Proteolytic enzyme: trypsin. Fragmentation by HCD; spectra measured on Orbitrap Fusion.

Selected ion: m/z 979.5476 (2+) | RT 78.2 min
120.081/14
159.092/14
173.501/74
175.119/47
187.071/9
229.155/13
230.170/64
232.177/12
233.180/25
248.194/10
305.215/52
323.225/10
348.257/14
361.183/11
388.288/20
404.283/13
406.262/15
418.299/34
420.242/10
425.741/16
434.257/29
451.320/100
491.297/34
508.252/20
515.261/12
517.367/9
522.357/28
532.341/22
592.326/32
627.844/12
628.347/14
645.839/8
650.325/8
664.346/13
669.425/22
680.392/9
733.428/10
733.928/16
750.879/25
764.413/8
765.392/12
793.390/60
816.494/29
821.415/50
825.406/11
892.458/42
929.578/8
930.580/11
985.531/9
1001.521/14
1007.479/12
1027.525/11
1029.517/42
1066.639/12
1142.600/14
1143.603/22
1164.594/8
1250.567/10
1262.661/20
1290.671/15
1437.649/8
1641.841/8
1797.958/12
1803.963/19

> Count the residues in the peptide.
It contains 11 residues.

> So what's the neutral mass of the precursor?
Using (m/z − 1.00728) × 2, the mass is 1957.081 Da.

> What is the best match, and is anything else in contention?
[TMTpro]-ETEEVHLFFAK[TMTpro] (99%)

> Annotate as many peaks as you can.
120.08 -> imm F, 305.22 -> intact tag, 406.26 -> a1, 434.26 -> b1, 451.32 -> y1, 515.26 -> b6 2+, 522.36 -> y2, 664.35 -> b3, 669.43 -> y3, 765.39 -> a4, 793.39 -> b4, 816.49 -> y4, 892.46 -> b5, 929.58 -> y5, 1001.52 -> a6, 1029.52 -> b6, 1066.64 -> y6, 1142.60 -> b7

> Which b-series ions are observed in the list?
b1, b3, b4, b5, b6 and b7.

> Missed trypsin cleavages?
None present.